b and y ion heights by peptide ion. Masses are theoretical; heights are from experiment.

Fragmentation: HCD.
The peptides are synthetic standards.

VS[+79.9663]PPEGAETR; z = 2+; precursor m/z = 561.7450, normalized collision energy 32
175.1190 3 y1; 267.0740 1 b2; 276.1666 10 y2; 380.1852 7 y7^2; 405.2092 1 y3;
428.7116 34 y8^2; 476.2463 1 y4; 533.2678 13 y5; 662.3104 9 y6; 759.3632 100 y7;
856.4159 6 y8

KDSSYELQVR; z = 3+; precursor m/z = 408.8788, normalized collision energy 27
175.1190 28 y1; 201.6266 2 y3^2; 244.1292 13 b2; 258.1686 10 y4^2; 274.1874 39 y2;
331.1612 7 b3; 402.2459 100 y3; 404.2216 2 y6^2; 418.1932 30 b4; 515.3300 92 y4;
581.2566 41 b5; 644.3726 34 y5; 710.2991 46 b6; 807.4359 1 y6; 823.3832 5 b7

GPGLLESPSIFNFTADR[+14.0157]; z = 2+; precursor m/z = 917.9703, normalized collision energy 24
155.0815 1 b2; 189.1346 6 y1; 212.1030 5 b3; 304.1616 1 y2; 325.1870 15 b4;
375.1987 3 y3; 438.2711 31 b5; 476.2463 4 y4; 567.3137 30 b6; 591.3011 4 y10^2;
623.3148 4 y5; 634.8171 2 y11^2; 654.3457 42 b7; 737.3577 6 y6; 751.3985 2 b8;
755.8804 9 y13^2; 812.4225 3 y14^2; 838.4305 3 b9; 840.9332 3 y15^2; 884.4261 21 y7;
889.4596 4 y16^2; 951.5146 8 b10; 997.5101 5 y8; 1084.5422 6 y9; 1098.5830 4 b11;
1181.5950 100 y10; 1268.6270 69 y11; 1359.6943 1 b13; 1397.6696 50 y12; 1460.7421 1 b14;
1510.7537 29 y13; 1646.8060 2 b16

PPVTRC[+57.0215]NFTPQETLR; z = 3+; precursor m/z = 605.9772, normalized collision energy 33
175.1190 8 y1; 195.1128 2 b2; 372.2060 13 y6^2; 389.2507 5 y3; 413.2054 2 b7^2;
422.7298 1 y7^2; 486.7396 3 b8^2; 518.2933 5 y4; 537.2635 6 b9^2; 646.3519 5 y5;
711.3607 1 b6; 743.4046 41 y6; 761.8752 9 y12^2; 811.4094 15 y13^2; 844.4523 5 y7;
859.9358 100 y14^2; 991.5208 1 y8; 1073.5197 1 b9

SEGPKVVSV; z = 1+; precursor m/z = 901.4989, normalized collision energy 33
205.1183 1 y2; 217.0819 3 b2; 274.1034 9 b3; 371.1561 6 b4; 499.2511 33 b5;
531.3501 2 y5; 598.3195 100 b6; 628.4028 10 y6; 685.4243 11 y7; 697.3879 60 b7;
784.4199 11 b8; 814.4669 1 y8

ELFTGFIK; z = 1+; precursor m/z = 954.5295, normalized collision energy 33
147.1128 58 y1; 243.1339 100 b2; 260.1969 72 y2; 390.2024 33 b3; 407.2653 56 y3;
464.2867 97 y4; 548.2715 92 b5; 565.3344 98 y5; 695.3399 53 b6; 712.4028 72 y6

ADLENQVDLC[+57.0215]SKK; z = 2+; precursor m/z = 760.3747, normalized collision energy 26
300.1554 22 b3; 362.2398 11 y3; 429.1980 22 b4; 522.2704 22 y4; 546.2793 22 y9^2;
610.8006 22 y10^2; 635.3545 33 y5; 667.3427 100 y11^2; 671.2995 22 b6; 724.8561 11 y12^2;
750.3815 56 y6; 849.4499 44 y7; 977.5084 22 y8; 1091.5514 56 y9; 1220.5940 11 y10

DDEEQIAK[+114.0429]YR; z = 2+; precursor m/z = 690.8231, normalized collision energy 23
175.1190 15 y1; 231.0612 12 b2; 338.1823 33 y2; 360.1038 18 b3; 489.1464 22 b4;
511.2749 5 y7^2; 575.7962 12 y8^2; 580.3202 30 y3; 617.2050 34 b5; 633.3097 5 y9^2;
651.3573 100 y4; 730.2890 27 b6; 764.4413 44 y5; 801.3261 15 b7; 892.4999 31 y6;
1021.5425 18 y7; 1043.4640 14 b8; 1206.5273 6 b9

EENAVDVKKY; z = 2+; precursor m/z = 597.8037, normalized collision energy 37
182.0812 20 y1; 259.0925 47 b2; 310.1761 100 y2; 373.1354 29 b3; 376.2211 6 y6^2;
411.7396 6 y7^2; 438.2711 63 y3; 444.1725 18 b4; 468.7611 6 y8^2; 537.3395 29 y4;
652.3665 41 y5; 658.2679 2 b6; 751.4349 25 y6; 822.4720 12 y7; 936.5149 14 y8

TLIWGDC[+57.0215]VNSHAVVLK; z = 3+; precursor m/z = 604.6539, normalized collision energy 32
147.1128 30 y1; 215.1390 100 b2; 260.1969 29 y2; 328.2231 11 b3; 359.2653 17 y3;
458.3337 6 y4; 529.3708 6 y5; 563.8055 16 y10^2; 621.3190 13 y11^2; 649.8297 48 y12^2;
666.4297 6 y6; 742.8694 65 y13^2; 753.4617 10 y7; 799.4114 11 y14^2; 867.5047 27 y8;
966.5731 5 y9; 1241.6307 5 y11; 1298.6521 19 y12